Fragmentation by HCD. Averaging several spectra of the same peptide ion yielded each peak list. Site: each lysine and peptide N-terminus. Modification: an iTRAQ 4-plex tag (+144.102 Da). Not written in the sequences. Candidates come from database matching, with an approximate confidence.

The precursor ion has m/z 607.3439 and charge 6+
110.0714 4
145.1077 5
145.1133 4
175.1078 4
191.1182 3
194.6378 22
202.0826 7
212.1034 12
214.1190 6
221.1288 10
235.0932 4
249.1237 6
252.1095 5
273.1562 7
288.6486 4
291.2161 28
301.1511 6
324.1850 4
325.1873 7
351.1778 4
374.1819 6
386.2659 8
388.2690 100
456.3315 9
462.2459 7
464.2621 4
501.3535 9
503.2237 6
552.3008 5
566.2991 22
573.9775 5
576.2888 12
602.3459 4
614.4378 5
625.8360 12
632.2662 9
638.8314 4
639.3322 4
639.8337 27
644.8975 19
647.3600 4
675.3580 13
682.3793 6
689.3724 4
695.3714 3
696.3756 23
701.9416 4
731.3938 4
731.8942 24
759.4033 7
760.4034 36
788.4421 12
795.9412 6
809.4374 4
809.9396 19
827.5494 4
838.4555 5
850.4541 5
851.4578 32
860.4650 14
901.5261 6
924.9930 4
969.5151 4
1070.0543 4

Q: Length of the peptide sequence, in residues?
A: It contains 30 residues.

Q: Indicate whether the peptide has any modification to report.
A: No.

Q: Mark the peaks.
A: 110.07 [immonium H]; 145.11 [intact tag]; 194.64 [y2(2+)]; 202.08 [internal SGG]; 212.10 [internal PN]; 214.12 [internal NV]; 221.13 [internal TF-CO]; 249.12 [internal TF]; 252.11 [internal HN]; 291.22 [y1]; 301.15 [internal SGGV]; 325.19 [internal LPN]; 351.18 [internal HNV]; 374.18 [b2]; 388.27 [y2]; 462.25 [internal PNIH]; 464.26 [internal IHNV]; 501.35 [y3]; 503.22 [b3]; 566.30 [b7(2+)]; 576.29 [internal PNIHN]; 614.44 [y4]; 632.27 [b4]; 639.83 [b8(2+)]; 644.90 [y10(2+)]; 675.36 [internal PNIHNV]; 696.38 [b9(2+)]; 731.89 [b10(2+)]; 760.40 [b11(2+)]; 809.94 [b12(2+)]; 827.55 [y6]; 851.46 [b13-H2O(2+)]; 860.47 [b13(2+)]; 924.99 [b14-H2O(2+)]; 969.52 [b15(2+)]; 1070.05 [b18(2+)]

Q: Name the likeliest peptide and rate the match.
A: NDEELNKFLAGVTFASGGVLPNIHNVLLPK, probability 99%